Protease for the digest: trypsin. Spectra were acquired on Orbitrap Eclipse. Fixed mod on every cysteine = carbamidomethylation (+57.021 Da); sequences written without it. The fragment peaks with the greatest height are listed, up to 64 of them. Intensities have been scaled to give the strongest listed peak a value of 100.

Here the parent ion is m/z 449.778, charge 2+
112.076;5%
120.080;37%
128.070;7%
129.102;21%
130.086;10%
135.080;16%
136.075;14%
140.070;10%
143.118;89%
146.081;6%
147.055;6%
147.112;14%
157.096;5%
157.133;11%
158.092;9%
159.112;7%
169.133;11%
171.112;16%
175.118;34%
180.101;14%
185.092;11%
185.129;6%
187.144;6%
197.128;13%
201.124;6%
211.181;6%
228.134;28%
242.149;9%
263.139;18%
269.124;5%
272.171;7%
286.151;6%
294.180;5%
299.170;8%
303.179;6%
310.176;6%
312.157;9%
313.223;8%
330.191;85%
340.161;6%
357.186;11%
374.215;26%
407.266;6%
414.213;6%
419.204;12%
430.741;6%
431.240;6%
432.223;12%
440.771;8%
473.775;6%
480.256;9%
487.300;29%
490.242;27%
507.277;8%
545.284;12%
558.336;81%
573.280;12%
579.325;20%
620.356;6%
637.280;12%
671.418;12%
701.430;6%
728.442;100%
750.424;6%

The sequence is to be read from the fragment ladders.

The neutral mass of the precursor (m/z 449.778, 2+) is 897.541 Da.

y ions, from the C-terminus, starting at water plus a proton (19.018):
y1 175.118: +156.100 = R
y2 303.179: +128.061 = Q
y3 374.215: +71.036 = A
y4 487.300: +113.085 = L/I
y5 558.336: +71.036 = A
y6 671.418: +113.082 = L/I
y7 728.442: +57.024 = G
The whole peptide (MH+) lies 170.11 above the last y ion, matching a mass that would fit A + V, or G + L/I

Reading from the N-terminal end, the b series starts at a proton (1.007):
b2 171.112: +170.105 = a mass that would fit A + V, or G + L/I
b3 228.134: +57.022 = G

These singly charged ions give only part of the sequence: [gap 170.105]GLALAQR. Leu and Ile weigh the same, so both are written L.

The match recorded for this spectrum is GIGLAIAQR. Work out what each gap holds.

- GI: calculated 170.106, observed 170.105
Calculated mass 897.540 Da; observed 897.541 Da.

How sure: 0.99
Peak assignments:
a2 143.118
LA-28 internal 157.133
y1-17 158.092
b2 171.112
y1 175.118
LA internal 185.129
b3 228.134
GLA internal 242.149
y2-17 286.151
y2 303.179
y3-17 357.186
y3 374.215
precursor-18^2 440.771
y4 487.300
y5 558.336
y6 671.418
y7 728.442